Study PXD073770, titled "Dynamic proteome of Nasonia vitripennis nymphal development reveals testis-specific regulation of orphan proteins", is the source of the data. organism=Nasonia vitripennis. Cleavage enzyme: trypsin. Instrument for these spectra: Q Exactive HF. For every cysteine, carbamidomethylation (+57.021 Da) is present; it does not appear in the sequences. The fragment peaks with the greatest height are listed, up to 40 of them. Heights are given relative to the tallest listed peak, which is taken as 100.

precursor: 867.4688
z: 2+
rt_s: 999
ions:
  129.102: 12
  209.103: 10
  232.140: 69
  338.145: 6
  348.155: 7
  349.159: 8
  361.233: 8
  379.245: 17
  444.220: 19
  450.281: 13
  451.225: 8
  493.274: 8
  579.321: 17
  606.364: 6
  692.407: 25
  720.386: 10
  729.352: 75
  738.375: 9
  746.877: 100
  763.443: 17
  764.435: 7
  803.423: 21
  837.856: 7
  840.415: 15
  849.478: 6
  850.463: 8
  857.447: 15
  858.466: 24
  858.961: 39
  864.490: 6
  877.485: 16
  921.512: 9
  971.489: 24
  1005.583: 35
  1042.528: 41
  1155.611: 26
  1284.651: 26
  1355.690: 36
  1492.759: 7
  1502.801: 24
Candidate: KIHAEIANKPSTPDGR
ID confidence: high, 99%
Runners-up: -
Formula: C74H124N24O24; Theoretical neutral mass: 1732.9220 Da; Precursor error: +0.6 ppm; Matched intensity: 87%; Bond coverage: 11 of 15; From protein: Apolipophorins (100120378, A0A7M7G5E8); Location: 1954-1969; Organism: Nasonia vitripennis
Peaks accounted for:
232.140 y_2
444.220 y_4
729.352 y_7
857.447 y_8
971.489 y_9
1042.528 y_10
1155.611 y_11
1284.651 y_12
1355.690 y_13
1492.759 y_14
746.877 y_14^2
803.423 y_15^2
379.245 b_3
450.281 b_4
579.321 b_5
692.407 b_6
763.443 b_7
877.485 b_8
1005.583 b_9
1502.801 b_14
840.415 y_8-NH3
361.233 b_3-H2O
858.466 precursor-H2O^2
858.961 precursor-NH3^2
209.103 internal-HA
338.145 internal-HAE